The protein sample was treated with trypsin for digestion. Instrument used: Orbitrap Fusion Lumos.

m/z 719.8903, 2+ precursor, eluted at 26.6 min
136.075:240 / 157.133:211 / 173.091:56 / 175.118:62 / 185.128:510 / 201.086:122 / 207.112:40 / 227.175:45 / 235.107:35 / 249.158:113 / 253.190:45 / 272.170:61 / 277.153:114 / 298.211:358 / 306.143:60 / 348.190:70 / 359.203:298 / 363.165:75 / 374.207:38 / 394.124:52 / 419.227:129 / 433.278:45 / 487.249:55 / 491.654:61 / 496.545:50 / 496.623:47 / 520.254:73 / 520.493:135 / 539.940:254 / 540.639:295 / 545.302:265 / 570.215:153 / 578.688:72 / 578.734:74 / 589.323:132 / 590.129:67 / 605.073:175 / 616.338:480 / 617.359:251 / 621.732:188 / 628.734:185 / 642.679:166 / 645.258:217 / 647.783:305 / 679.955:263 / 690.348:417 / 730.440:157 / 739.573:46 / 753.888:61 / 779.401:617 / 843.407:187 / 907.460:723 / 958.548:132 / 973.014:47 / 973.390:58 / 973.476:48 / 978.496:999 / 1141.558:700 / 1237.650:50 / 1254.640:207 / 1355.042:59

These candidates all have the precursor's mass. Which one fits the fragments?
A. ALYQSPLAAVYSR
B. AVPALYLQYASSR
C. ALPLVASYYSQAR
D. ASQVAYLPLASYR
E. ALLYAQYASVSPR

E.

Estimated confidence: firm, 99%
Annotation: imm Y at 136.08; a2 at 157.13; y1 at 175.12; b2 at 185.13; internal YA-CO at 207.11; internal LL at 227.18; internal YA at 235.11; internal LY-CO at 249.16; y2 at 272.17; internal LY at 277.15; b3 at 298.21; internal LYA at 348.19; y3 at 359.20; internal YAQ at 363.17; y5 at 545.30; y6 at 616.34; y7 at 779.40; y8 at 907.46; y9 at 978.50; y10 at 1141.56; y11 at 1254.64